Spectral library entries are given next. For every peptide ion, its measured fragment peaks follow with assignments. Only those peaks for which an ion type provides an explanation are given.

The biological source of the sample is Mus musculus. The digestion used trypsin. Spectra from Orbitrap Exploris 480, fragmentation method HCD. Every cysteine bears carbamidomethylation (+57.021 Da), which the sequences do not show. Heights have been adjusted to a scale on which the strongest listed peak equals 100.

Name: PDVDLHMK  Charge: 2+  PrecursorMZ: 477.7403
110.071	100	imm(H)
129.102	54	y(1)-H2O+
130.086	25	y(1)-NH3+
147.113	39	y(1)+
185.092	36	a(2)+
213.087	48	b(2)+
278.153	19	y(2)+
312.156	5	b(3)+
330.129	12	int. DVD
339.167	6	b(6)++
366.177	17	int. DLH
382.191	7	int. LHM
415.213	35	y(3)+
427.182	21	b(4)+
465.246	15	int. VDLH
469.226	6	precursor-NH3++
497.219	5	int. DLHM
512.270	9	a(5)+
528.297	21	y(4)+
540.268	10	b(5)+
643.321	18	y(5)+
649.329	7	a(6)+
677.318	6	b(6)+
742.388	19	y(6)+
857.417	38	y(7)+
Probability: 0.99

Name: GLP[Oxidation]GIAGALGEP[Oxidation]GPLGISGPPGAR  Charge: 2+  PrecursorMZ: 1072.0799
143.118	3	a(2)+
157.133	3	int. IA-CO
171.076	14	int. P[Oxidation]G
175.119	10	y(1)+
185.128	7	int. IA
256.165	12	a(3)+
284.160	18	b(3)+
313.188	4	a(4)+
341.183	8	b(4)+
355.197	11	int. P[Oxidation]GIA
400.228	3	y(4)+
412.218	8	int. P[Oxidation]GIAG
426.272	8	a(5)+
454.271	5	b(5)+
483.255	14	int. P[Oxidation]GIAGA
525.305	5	b(6)+
551.321	3	int. P[Oxidation]GPLGI
554.309	9	y(6)+
582.326	2	b(7)+
596.335	15	y(13)++
625.368	9	a(8)+
635.357	4	b(8)-H2O+
641.337	16	y(7)+
653.361	12	b(8)+
738.453	5	a(9)+
754.424	6	y(8)+
766.450	3	b(9)+
811.443	9	y(9)+
924.525	3	y(10)+
934.493	2	b(11)-H2O+
952.507	4	b(11)+
978.017	3	y(22)-H2O++
987.027	11	y(22)++
1021.579	6	y(11)+
1063.556	3	precursor-NH3++
1078.602	4	y(12)+
1174.629	3	y(13)-NH3+
1191.648	100	y(13)+
1320.692	12	y(14)+
1359.693	2	y(15)-H2O+
1377.713	54	y(15)+
1490.794	24	y(16)+
1561.840	7	y(17)+
1618.858	19	y(18)+
1689.896	17	y(19)+
Probability: 0.90